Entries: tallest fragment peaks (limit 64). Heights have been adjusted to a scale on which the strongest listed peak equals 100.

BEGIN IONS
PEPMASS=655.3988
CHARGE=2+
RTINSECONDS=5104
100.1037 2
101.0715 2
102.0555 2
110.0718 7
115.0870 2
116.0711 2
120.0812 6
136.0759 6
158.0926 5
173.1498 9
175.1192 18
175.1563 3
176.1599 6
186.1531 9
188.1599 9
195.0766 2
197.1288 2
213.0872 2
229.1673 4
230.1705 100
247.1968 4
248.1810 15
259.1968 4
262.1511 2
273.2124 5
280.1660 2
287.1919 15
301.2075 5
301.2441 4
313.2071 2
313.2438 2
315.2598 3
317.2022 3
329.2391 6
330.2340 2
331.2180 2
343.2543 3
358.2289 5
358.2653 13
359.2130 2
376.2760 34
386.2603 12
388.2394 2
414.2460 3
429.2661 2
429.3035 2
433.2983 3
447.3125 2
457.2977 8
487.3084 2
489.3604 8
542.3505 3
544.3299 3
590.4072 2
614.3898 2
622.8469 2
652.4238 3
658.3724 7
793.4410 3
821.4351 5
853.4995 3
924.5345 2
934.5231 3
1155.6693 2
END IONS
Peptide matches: {"[TMT6plex]-GVASNYLK[TMT6plex]": 0.99}
Modified residues: a TMT 6/10/11-plex tag on the N-terminus and a TMT 6/10/11-plex tag on K8; Monoisotopic mass: 1308.7807 Da; Error: +1.8 ppm; Matched intensity: 56%; Bonds covered: 7 of 7; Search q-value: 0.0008; Protein: NADPH--hemoprotein reductase (EMIHUDRAFT_461605, R1BX83); Protein positions: 1047-1054; Taxon: Emiliania huxleyi; Observed mass: 1308.783 Da; Order taken from the database: none
Assignments: 376.28 = y1 | 489.36 = y2 | 652.42 = y3 | 853.50 = y5 | 924.53 = y6 | 287.19 = b1 | 386.26 = b2 | 457.30 = b3 | 544.33 = b4 | 658.37 = b5 | 821.44 = b6 | 934.52 = b7 | 259.20 = a1 | 358.27 = a2 | 429.30 = a3 | 793.44 = a6 | 136.08 = Y immonium | 230.17 = intact tag

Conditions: The sample was prepared from Emiliania huxleyi. The peptides result from digestion with trypsin. Acquired on Q Exactive HF with HCD.